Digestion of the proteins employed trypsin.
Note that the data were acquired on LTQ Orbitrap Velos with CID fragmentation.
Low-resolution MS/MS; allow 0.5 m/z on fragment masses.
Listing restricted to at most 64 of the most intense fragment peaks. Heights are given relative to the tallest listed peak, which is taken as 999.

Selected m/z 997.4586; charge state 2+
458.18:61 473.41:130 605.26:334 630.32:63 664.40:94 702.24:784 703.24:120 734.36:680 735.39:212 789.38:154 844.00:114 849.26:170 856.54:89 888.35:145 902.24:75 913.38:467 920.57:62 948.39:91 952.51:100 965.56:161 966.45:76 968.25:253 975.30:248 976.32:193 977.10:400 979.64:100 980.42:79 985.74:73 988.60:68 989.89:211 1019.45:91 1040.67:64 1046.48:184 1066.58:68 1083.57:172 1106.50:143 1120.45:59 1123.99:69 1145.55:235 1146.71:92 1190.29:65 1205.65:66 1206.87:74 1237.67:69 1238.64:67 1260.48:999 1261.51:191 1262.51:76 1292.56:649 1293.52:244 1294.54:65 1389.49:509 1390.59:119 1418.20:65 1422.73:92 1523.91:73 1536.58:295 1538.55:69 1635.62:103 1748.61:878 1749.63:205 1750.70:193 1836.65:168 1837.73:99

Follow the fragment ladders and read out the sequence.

For the precursor at m/z 997.4586 in charge state 2+, the neutral mass is 1992.903 Da.

y series | from C-terminus | start H2O + H+ (19.018):
y 458.18: +439.16 = a gap, not read here
y 605.26: +147.08 = F
y 734.36: +129.10 = E
y 849.26: +114.90 = D
y 948.39: +99.13 = V
y 1019.45: +71.06 = A
y 1106.50: +87.05 = S
y 1205.65: +99.15 = V
y 1292.56: +86.91 = S
y 1635.62: +343.06 = a mass that would fit C(+125.05) + D
End of the y ladder to MH+: 358.29 = E with the terminal +229.16

We read the b series from the N-terminus, starting from a proton (1.007):
b 702.24: +701.23 = a mass that would fit D + K(+229.16), after taking off the terminal +229.16
b 789.38: +87.14 = S
b 888.35: +98.97 = V
b 975.30: +86.95 = S
b 1046.48: +71.18 = A
b 1145.55: +99.07 = V
b 1260.48: +114.93 = D
b 1389.49: +129.01 = E
b 1536.58: +147.09 = F
b 1748.61: +212.03 = a mass that would fit D + P, or L/I + V
Delta (MH+ - H2O - last b): 227.29 = a mass that would fit A + R, or L/I + N, or Q + V

Putting the steps together: (tmt)-E<gap 343.06>SVSAVDEF<gap 212.03><gap 227.29>. This is not a full sequence.

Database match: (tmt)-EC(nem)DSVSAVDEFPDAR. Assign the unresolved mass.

The gap of 343.06 is C(nem)D, calculated 343.084.
The gap of 212.03 is PD, calculated 212.080.
The gap of 227.29 is AR, calculated 227.138.
Peptide mass: 1992.894 Da (calculated).

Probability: 99%
Labelled peaks:
- y4, 458.18
- y5, 605.26
- b3, 702.24
- b3 13C, 703.24
- y6, 734.36
- y6 13C, 735.39
- b4, 789.38
- y7, 849.26
- b5, 888.35
- y8, 948.39
- b6, 975.30
- b6 13C, 976.32
- precursor-H2O^2, 988.60
- y9, 1019.45
- b7, 1046.48
- y10, 1106.50
- b8, 1145.55
- b8 13C, 1146.71
- y11, 1205.65
- b9, 1260.48
- b9 13C, 1261.51
- y12, 1292.56
- y12 13C, 1293.52
- b10, 1389.49
- b10 13C, 1390.59
- b11, 1536.58
- y14, 1635.62
- b13, 1748.61
- b13 13C, 1749.63